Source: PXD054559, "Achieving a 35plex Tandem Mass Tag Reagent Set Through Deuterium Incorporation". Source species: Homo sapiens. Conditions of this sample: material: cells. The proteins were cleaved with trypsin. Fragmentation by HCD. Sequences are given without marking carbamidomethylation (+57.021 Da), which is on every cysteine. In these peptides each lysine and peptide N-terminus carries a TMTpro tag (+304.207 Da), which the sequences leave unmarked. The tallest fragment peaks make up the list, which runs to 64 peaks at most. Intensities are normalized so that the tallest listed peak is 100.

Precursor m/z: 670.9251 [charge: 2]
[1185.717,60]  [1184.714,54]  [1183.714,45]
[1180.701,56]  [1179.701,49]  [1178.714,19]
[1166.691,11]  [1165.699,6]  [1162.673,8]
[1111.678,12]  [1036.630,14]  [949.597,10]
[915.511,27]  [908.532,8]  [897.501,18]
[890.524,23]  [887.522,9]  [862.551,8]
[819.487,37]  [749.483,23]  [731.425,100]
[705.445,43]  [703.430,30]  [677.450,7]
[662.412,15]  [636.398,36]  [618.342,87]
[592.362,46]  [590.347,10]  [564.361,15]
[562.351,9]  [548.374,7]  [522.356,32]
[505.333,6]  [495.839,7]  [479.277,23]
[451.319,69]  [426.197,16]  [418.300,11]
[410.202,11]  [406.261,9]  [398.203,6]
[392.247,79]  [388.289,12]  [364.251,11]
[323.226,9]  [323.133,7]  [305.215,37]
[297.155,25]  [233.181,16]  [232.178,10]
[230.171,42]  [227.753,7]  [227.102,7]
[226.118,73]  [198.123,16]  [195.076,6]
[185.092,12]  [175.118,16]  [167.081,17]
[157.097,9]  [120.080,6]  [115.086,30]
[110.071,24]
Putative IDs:
1. SSILNAK (prob. 60%)
2. SSLLNAK (prob. 35%)
I/L variants: identical fragment masses.
Precursor neutral mass: 1339.836 Da
Fragment ions (best match): 305.215: tag ion, 364.251: a1, 392.247: b1, 451.319: y1, 479.277: b2, 505.333: y2-NH3, 522.356: y2, 564.361: a3, 592.362: b3, 636.398: y3, 662.412: prec-NH3++, 677.450: a4, 705.445: b4, 749.483: y4, 819.487: b5, 890.524: b6, 949.597: y6